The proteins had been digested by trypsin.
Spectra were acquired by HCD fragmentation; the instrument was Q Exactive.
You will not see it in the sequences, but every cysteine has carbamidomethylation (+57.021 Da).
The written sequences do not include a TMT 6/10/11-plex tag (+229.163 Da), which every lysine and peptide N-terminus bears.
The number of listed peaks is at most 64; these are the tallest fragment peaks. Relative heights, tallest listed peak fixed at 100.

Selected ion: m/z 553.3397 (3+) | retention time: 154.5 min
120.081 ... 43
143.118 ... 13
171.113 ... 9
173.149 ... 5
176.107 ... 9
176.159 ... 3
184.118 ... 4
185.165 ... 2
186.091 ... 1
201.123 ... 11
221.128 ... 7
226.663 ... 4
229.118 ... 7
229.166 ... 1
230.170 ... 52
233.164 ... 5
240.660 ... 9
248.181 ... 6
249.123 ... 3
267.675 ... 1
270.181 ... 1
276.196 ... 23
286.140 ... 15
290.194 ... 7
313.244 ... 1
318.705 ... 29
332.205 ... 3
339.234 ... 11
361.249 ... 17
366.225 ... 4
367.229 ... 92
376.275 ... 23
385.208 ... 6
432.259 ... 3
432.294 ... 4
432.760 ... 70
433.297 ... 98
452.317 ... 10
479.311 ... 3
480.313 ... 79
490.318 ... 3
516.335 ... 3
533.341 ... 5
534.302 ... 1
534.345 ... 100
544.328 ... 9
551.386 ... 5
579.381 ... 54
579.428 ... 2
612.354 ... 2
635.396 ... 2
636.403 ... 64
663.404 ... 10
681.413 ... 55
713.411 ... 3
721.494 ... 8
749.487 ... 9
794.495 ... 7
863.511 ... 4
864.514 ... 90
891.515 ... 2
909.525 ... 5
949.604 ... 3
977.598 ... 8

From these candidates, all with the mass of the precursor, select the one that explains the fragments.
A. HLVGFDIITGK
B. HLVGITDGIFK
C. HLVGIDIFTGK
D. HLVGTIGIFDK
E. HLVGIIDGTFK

C, that is, HLVGIDIFTGK. The matched b and y ions number 12 for A, 11 for B, 19 for C, 9 for D and 13 for E.

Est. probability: 99%
Peak identities:
- F immonium, 120.081
- int(GI-CO), 143.118
- int(GI), 171.113
- b1(2+), 184.118
- int(ID-CO), 201.123
- int(FT-CO), 221.128
- int(ID), 229.118
- intact tag, 230.170
- b2(2+), 240.660
- int(FT), 249.123
- y3(2+), 267.675
- int(LVG), 270.181
- int(GID), 286.140
- b3(2+), 290.194
- b4(2+), 318.705
- y4-H2O(2+), 332.205
- a1, 339.234
- b1, 367.229
- y1, 376.275
- int(VGID), 385.208
- b6(2+), 432.760
- y2, 433.297
- a2, 452.317
- b2, 480.313
- y3-H2O, 516.335
- y3, 534.345
- a3, 551.386
- b3, 579.381
- b4, 636.403
- y4-H2O, 663.404
- y4, 681.413
- a5, 721.494
- b5, 749.487
- y5, 794.495
- b6, 864.514
- y6-H2O, 891.515
- y6, 909.525
- a7, 949.604
- b7, 977.598